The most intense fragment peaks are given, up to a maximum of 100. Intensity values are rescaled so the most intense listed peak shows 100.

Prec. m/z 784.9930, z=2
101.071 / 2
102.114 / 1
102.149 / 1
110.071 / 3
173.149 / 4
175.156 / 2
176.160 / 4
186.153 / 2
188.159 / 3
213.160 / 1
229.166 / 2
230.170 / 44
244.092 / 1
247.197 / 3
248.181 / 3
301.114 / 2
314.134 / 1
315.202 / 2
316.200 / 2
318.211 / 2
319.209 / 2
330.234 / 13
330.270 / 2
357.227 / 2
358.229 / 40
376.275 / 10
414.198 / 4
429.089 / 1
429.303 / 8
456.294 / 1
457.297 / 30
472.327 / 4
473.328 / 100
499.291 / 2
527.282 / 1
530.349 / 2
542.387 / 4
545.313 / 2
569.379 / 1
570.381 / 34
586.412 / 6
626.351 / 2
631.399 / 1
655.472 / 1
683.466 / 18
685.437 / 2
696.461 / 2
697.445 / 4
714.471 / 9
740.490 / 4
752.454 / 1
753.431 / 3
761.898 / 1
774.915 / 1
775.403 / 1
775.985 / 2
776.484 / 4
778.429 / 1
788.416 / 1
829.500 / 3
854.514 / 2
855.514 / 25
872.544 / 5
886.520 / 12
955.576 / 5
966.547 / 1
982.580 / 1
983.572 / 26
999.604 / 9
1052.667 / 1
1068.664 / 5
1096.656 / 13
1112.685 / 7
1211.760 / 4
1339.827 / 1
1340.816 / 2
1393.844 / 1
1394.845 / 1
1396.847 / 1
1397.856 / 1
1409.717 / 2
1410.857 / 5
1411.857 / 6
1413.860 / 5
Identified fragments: 376.275 [y1], 473.328 [y2], 586.412 [y3], 714.471 [y4], 829.500 [y5], 886.520 [y6], 999.604 [y7], 1112.685 [y8], 1211.760 [y9], 358.229 [b1], 457.297 [b2], 570.381 [b3], 683.466 [b4], 740.490 [b5], 855.514 [b6], 983.572 [b7], 1096.656 [b8], 696.461 [y4-H2O], 697.445 [y4-NH3], 982.580 [y7-NH3], 966.547 [b7-NH3], 330.234 [a1], 429.303 [a2], 542.387 [a3], 655.472 [a4], 955.576 [a7], 1068.664 [a8], 775.985 [parent-H2O 2+], 776.484 [parent-NH3 2+], 213.160 [int. VL], 244.092 [int. DQ], 301.114 [int. GDQ], 414.198 [int. LGDQ], 101.071 [imm. Q], 230.170 [intact tag]
Assignment: (+229.16)-QVLLGDQIPK(+229.16) (confidence 0.99)
Formula: C66[13C]8H127N15[15N]2O19 | Theoretical neutral mass: 1567.9703 Da | Mass error: +0.7 ppm | Bond coverage: 9 of 9 | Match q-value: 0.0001 | Precursor neutral mass: 1567.971 Da | Order not shown by the fragments: none

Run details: Organism(s): Rattus norvegicus. The sample: strain: INS-1E; material: cell lysate; medium: Krebs-Ringer bicarbonate HEPES buffer; multiplexed conditions: high glucose 16.7 mM and low glucose 2.5 mM at 5, 30 and 60 min. Proteins were cut into peptides with trypsin. For these measurements the instrument was LTQ Orbitrap Elite.